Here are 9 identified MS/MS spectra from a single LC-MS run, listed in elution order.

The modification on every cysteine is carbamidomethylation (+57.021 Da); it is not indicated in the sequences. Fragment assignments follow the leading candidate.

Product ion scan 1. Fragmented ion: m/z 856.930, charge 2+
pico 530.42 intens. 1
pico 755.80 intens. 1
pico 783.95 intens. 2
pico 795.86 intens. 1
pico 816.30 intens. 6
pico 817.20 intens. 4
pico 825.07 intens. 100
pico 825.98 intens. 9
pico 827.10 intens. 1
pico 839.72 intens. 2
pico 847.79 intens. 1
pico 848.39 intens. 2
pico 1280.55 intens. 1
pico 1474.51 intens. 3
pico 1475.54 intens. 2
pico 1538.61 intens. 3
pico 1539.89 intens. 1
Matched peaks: none made
Likeliest peptide: RM(ox)EELHNQEVQKR 90%
Mods: oxidation on M2
Bonds covered: 0 of 12
Taxon: Homo sapiens

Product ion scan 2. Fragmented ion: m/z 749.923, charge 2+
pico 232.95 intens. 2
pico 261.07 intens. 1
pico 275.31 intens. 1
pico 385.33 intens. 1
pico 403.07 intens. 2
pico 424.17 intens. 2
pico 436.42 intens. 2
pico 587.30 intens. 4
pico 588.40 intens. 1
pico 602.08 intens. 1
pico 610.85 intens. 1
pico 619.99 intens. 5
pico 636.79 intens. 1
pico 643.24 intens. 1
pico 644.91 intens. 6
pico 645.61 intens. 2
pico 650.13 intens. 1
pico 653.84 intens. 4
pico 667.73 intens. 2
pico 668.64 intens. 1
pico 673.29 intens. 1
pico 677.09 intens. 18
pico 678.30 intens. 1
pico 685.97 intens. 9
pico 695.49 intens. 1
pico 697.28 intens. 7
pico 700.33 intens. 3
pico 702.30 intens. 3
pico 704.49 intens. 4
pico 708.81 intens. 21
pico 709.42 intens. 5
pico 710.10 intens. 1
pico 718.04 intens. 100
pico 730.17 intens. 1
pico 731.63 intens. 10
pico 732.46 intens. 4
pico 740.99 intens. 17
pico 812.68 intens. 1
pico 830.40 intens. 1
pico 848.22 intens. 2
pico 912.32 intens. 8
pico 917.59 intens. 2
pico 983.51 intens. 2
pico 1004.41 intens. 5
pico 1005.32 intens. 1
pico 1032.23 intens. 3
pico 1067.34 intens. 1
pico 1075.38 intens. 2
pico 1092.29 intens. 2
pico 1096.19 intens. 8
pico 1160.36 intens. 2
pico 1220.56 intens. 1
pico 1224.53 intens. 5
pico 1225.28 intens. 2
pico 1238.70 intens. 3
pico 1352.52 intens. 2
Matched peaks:
m/z 587.30: y5
m/z 702.30: y6 +D
m/z 1004.41: y9 +SSK
m/z 1075.38: y10 +A
m/z 1238.70: y11 +Y
m/z 619.99: y11 2+
m/z 912.32: b8
m/z 1096.19: b10 +AI
m/z 1224.53: b11 +K
m/z 677.09: b12 2+ +K
m/z 740.99: p-H2O 2+
m/z 588.40: y5 isotope
m/z 1005.32: y9 isotope
Likeliest peptide: M(ox)IYASSKDAIKKK 99%
Mods: oxidation on M1
Bonds covered: 8 of 12

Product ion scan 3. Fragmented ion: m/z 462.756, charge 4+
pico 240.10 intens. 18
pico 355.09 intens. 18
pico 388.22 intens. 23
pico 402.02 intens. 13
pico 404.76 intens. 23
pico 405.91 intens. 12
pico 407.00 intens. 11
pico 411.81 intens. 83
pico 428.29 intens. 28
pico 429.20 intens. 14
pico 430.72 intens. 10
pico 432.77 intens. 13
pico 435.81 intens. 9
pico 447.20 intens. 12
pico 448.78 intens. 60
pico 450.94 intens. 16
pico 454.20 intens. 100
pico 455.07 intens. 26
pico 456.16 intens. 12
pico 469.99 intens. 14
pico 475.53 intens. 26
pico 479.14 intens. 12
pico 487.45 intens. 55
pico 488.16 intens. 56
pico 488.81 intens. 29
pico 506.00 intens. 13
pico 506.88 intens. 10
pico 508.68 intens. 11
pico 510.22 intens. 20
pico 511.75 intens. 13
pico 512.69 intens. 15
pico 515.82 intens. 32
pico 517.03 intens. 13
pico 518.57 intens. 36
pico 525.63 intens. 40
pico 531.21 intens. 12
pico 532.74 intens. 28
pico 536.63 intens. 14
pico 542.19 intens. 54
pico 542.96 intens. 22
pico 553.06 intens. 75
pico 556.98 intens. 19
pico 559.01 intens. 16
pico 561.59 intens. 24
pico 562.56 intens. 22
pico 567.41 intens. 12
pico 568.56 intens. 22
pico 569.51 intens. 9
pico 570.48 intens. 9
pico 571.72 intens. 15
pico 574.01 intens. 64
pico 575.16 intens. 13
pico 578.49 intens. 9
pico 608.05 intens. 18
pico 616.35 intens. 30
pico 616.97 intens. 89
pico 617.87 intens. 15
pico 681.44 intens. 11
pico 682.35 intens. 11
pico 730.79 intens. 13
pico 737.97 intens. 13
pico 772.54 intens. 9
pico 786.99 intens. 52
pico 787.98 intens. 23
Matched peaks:
m/z 388.22: y3 +LQK
m/z 487.45: y4 +V
m/z 616.35: y5 +E
m/z 506.00: y8 2+ +HEK
m/z 570.48: y9 2+ +E
m/z 518.57: y12 3+ +EKR
m/z 542.19: y13 3+ +A
m/z 488.16: b8 2+
m/z 616.97: b10 2+ +EK
m/z 411.81: b10 3+
m/z 730.79: b12 2+ +EV
m/z 525.63: b13 3+ +L
m/z 553.06: b9 2+ or b5
m/z 681.44: b11 2+ or a6
Likeliest peptide: (pyro)-QLAEKREHEKEVLQK 98%
Mods: cyclisation to pyroglutamate on the N-terminus
Bonds covered: 9 of 14
Taxon: Homo sapiens

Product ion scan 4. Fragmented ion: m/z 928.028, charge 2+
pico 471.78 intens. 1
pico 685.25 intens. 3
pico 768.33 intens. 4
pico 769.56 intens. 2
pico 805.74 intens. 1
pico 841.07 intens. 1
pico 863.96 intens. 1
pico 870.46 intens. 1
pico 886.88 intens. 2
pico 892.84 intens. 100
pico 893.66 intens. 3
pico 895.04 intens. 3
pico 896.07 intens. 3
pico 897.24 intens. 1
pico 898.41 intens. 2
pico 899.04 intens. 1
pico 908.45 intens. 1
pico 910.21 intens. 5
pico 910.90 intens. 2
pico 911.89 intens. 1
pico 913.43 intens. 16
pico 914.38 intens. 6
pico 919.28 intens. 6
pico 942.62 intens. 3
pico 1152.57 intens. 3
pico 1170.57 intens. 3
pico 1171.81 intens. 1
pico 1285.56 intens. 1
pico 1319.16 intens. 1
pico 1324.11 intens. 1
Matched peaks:
m/z 942.62: y8
m/z 1170.57: y10 +LD
m/z 685.25: b6
m/z 913.43: b8 +LD
m/z 1152.57: y10-H2O
m/z 914.38: b8 isotope
Likeliest peptide: KVTQLDLDGPKELSRR 90%
Mods: none
Bonds covered: 2 of 15
Taxon: Homo sapiens

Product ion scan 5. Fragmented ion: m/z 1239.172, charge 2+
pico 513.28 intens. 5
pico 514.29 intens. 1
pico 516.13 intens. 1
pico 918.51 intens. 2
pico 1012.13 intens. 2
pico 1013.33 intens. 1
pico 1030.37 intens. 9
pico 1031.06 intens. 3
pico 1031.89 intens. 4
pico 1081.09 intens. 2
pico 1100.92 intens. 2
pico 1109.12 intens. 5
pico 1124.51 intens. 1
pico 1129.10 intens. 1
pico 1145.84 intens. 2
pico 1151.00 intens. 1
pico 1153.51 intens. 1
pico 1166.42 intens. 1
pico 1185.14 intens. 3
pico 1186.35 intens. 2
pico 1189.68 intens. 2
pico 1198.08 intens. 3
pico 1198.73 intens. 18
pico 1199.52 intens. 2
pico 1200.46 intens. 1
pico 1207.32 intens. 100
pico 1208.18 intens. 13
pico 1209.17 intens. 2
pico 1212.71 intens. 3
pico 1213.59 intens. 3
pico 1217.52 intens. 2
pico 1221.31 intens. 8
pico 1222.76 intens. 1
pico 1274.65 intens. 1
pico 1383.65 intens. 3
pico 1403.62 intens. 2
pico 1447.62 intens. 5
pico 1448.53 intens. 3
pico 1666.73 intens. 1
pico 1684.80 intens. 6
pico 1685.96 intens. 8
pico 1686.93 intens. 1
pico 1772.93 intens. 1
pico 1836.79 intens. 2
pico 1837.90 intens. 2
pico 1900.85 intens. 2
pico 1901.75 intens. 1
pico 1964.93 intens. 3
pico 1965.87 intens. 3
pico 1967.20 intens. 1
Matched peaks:
m/z 513.28: y4
m/z 1030.37: y8
m/z 1684.80: y14
m/z 1109.12: y19 2+
m/z 1447.62: b13
m/z 1836.79: b16 +LYL
m/z 1964.93: b17 +K
m/z 514.29: y4 isotope
m/z 1448.53: b13 isotope
m/z 1685.96: y14 isotope
m/z 1837.90: b16 isotope
m/z 1965.87: b17 isotope
Likeliest peptide: IM(ox)GPNYTPGKKEDLYLKPIQR 90%
Mods: oxidation on M2
Bonds covered: 5 of 20
Taxon: Homo sapiens

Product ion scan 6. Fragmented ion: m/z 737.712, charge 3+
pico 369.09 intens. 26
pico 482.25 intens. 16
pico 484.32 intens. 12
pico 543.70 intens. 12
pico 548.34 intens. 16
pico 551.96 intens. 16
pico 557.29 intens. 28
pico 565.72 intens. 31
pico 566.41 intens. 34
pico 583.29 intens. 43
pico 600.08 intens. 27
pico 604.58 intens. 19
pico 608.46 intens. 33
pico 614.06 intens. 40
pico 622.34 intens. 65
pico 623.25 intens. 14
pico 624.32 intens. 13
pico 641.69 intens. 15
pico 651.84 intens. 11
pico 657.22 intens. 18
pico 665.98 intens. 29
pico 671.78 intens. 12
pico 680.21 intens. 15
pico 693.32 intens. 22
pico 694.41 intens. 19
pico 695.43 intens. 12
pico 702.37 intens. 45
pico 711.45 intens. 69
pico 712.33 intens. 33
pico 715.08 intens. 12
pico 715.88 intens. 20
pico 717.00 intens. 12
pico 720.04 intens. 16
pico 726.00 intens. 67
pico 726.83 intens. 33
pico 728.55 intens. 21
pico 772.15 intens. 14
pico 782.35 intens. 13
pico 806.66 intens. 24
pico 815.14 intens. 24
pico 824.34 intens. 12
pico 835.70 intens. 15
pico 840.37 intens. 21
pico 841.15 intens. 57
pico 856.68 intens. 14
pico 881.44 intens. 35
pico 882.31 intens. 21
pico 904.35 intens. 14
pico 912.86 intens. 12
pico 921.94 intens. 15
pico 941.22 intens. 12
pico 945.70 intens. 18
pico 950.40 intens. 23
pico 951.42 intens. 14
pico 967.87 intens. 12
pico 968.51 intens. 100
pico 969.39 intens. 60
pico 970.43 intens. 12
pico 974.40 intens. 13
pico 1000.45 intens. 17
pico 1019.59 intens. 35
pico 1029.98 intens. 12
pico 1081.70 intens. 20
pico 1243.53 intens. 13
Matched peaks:
m/z 369.09: y3 +GHR
m/z 482.25: y4 +I
m/z 583.29: y5 +T
m/z 711.45: y6 +Q
m/z 824.34: y7 +I
m/z 881.44: y8 +G
m/z 968.51: y9 +S
m/z 1081.70: y10 +I
m/z 772.15: y14 2+
m/z 840.37: y15 2+ +H
m/z 782.35: b6
m/z 484.32: b8 2+ +AN
m/z 565.72: b9 2+ +Y
m/z 1243.53: b10 +I
m/z 622.34: b10 2+
m/z 665.98: b11 2+ +S
m/z 815.14: b14 2+ +GIQ
m/z 921.94: b16 2+ +TI
m/z 693.32: y6-H2O
m/z 950.40: b17 2+ or b8-NH3
m/z 712.33: y6 isotope
m/z 882.31: y8 isotope
m/z 969.39: y9 isotope
Likeliest peptide: CENKHIANYISGIQTIGHR 99%
Mods: only the fixed ones
Bonds covered: 12 of 18
Taxon: Homo sapiens

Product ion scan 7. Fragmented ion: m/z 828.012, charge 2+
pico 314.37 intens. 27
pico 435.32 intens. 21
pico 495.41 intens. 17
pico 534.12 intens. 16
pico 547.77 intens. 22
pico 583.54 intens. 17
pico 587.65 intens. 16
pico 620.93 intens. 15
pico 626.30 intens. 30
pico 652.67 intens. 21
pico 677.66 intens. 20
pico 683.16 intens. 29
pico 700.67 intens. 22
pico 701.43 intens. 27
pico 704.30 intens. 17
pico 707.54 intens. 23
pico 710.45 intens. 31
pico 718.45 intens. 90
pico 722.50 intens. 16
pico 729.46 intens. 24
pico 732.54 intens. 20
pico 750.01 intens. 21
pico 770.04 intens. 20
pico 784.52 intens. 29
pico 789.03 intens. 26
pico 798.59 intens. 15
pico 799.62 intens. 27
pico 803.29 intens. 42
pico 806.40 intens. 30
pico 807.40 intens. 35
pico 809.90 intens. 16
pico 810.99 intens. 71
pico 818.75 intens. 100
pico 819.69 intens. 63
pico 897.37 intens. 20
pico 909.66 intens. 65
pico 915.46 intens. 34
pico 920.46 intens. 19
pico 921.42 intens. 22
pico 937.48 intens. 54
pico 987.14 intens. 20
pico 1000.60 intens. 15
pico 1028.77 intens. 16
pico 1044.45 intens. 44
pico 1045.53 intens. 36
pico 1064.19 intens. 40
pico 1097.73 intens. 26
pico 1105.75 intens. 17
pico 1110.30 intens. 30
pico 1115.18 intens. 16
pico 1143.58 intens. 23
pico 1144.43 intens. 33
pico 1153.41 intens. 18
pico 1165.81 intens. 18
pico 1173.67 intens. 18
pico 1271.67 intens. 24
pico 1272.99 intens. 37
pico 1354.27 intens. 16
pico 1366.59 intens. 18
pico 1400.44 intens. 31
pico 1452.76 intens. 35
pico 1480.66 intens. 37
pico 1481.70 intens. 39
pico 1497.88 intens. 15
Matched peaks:
m/z 534.12: y4
m/z 718.45: y6 +PS
m/z 1044.45: y9 +VNI
m/z 1143.58: y10 +V
m/z 1271.67: y11 +Q
m/z 700.67: y12 2+ +K
m/z 710.45: b6
m/z 937.48: b8 +NI
m/z 1480.66: b13
m/z 806.40: b7-H2O
m/z 807.40: b7-NH3
m/z 920.46: b8-NH3
m/z 818.75: p-H2O 2+
m/z 1045.53: y9 isotope
m/z 1481.70: b13 isotope
Likeliest peptide: VRKQVVNIPSFIVR 99%
Mods: none
Bonds covered: 8 of 13
Taxon: Homo sapiens

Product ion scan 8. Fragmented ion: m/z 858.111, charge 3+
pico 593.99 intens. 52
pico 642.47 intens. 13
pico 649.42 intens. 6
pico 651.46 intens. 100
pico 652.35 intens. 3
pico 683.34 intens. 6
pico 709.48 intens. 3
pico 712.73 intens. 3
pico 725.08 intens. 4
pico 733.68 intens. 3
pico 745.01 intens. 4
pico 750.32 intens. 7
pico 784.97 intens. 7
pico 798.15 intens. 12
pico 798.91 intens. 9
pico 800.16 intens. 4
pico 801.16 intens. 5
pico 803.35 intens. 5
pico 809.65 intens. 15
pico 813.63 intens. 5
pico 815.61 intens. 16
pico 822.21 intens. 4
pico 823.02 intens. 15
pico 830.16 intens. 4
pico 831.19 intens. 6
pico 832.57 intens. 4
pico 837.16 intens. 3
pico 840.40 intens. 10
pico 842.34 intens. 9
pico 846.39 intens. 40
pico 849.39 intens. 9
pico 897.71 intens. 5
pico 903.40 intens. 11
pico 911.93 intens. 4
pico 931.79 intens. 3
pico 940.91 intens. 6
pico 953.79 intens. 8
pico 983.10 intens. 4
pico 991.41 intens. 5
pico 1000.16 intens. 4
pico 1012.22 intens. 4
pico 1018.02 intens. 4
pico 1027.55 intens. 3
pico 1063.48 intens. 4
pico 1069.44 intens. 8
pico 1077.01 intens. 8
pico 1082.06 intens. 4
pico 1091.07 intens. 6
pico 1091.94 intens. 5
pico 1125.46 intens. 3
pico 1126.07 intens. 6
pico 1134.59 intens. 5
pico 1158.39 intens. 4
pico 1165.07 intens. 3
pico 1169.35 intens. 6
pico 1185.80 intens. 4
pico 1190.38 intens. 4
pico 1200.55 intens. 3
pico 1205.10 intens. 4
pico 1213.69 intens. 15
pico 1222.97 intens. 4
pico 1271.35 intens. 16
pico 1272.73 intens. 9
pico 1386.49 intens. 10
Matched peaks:
m/z 750.32: y8
m/z 849.39: y9 +V
m/z 1271.35: y12 +FFK
m/z 1386.49: y13 +D
m/z 1165.07: y22 2+
m/z 593.99: b11 2+
m/z 651.46: b12 2+ +D
m/z 798.15: b14 2+ +FF
m/z 911.93: b16 2+ +KV
m/z 1091.07: b20 2+
m/z 1134.59: b21 2+ +S
m/z 1213.69: b23 2+ +SA
m/z 809.65: b23 3+
m/z 903.40: b16-NH3 2+ or b16-H2O 2+
m/z 953.79: b17-H2O 2+ or b17-NH3 2+
Likeliest peptide: SRQGSTQGRLDDFFKVTGSLSSAK 99%
Mods: none
Bonds covered: 9 of 23
Taxon: Homo sapiens

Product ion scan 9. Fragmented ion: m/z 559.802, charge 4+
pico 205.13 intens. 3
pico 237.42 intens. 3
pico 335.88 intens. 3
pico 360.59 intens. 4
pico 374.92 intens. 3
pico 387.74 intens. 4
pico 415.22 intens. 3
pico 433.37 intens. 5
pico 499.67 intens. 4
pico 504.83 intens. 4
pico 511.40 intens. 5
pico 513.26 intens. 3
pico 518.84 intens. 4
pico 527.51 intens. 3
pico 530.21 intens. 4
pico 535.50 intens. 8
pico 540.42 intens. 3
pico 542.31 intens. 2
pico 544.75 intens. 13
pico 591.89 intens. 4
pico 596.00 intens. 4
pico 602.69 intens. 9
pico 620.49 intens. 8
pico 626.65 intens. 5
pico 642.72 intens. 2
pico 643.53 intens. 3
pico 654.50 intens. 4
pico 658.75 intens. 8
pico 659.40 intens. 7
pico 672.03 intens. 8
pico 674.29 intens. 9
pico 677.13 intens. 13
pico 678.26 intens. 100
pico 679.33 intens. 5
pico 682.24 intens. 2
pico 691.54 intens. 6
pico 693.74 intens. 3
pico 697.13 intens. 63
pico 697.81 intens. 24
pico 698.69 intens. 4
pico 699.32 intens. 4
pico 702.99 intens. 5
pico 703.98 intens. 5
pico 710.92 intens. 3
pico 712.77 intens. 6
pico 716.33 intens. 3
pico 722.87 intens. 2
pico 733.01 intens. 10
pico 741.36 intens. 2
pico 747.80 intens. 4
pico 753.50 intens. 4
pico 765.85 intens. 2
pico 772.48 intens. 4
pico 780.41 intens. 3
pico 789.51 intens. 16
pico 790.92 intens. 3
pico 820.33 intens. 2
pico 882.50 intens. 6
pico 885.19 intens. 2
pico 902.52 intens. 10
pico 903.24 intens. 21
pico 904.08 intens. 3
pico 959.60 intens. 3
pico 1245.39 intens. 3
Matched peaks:
m/z 620.49: y5
m/z 733.01: y13 2+
m/z 789.51: y14 2+ +L
m/z 902.52: y16 2+ +PE
m/z 678.26: y19 3+ +GGN
m/z 697.13: y20 3+ +G
m/z 205.13: b2 +FG
m/z 433.37: b5 +GGN
m/z 530.21: b6 +P
m/z 772.48: b8 +EL
m/z 882.50: b17 2+
m/z 415.22: b5-H2O
m/z 513.26: b6-NH3
Likeliest peptide: FGGGNPELLTQMVSKGFLGRK 90%
Mods: none
Bonds covered: 8 of 20
Taxon: Homo sapiens

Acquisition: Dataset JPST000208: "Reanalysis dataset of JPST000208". The material is from Homo sapiens. Recorded for this sample: material: cultured cells; health: colorectal cancer; mixed cell lines: SW480 (non-metastatic) and SW620 (metastatic). The peptides result from digestion with trypsin. The instrument in this experiment was LTQ Orbitrap Velos. Expect fragment mass errors of up to 0.5 m/z.